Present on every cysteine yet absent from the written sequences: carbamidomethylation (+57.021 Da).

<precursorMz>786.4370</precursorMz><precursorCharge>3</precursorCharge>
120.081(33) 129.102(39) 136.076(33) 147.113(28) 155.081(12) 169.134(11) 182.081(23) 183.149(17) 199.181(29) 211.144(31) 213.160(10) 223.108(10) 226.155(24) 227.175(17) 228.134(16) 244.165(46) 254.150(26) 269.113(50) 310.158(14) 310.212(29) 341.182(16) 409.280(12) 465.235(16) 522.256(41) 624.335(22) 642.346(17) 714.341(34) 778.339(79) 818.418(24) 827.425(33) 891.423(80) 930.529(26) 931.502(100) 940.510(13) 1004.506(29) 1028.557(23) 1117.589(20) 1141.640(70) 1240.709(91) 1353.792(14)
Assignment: VITHYGFIPLVIIIGM[Oxidation]NSEPK (possible); else VITHYGFIPLVIILGM[Oxidation]NSEPK (possible)
The sequence fits with Ile and with Leu.
Neutral mass: 2356.289 Da
Peak annotations (best match):
- 120.081: imm F
- 129.102: y(1)-H2O
- 136.076: imm Y
- 147.113: y(1)
- 183.149: int IP-CO
- 199.181: int II-CO
- 211.144: int IP
- 213.160: b(2)
- 226.155: y(2)-H2O
- 227.175: int II
- 244.165: y(2)
- 310.212: int PLV
- 714.341: y(7)-CH4SO
- 778.339: y(7)
- 818.418: b(7)
- 827.425: y(8)-CH4SO
- 891.423: y(8)
- 931.502: b(8)
- 940.510: y(9)-CH4SO
- 1004.506: y(9)
- 1028.557: b(9)
- 1117.589: y(10)
- 1141.640: b(10)
- 1240.709: b(11)
- 1353.792: b(12)

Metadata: The sample is from Nicotiana benthamiana. Sample details: material: leaf; extract: streptavidin-enriched biotinylated proteins; treatment: biotin labelling; method: Q Exactive HF, top7; pooled peak list. Proteins were digested with trypsin. Note that fragments of known charge are reported as if singly charged.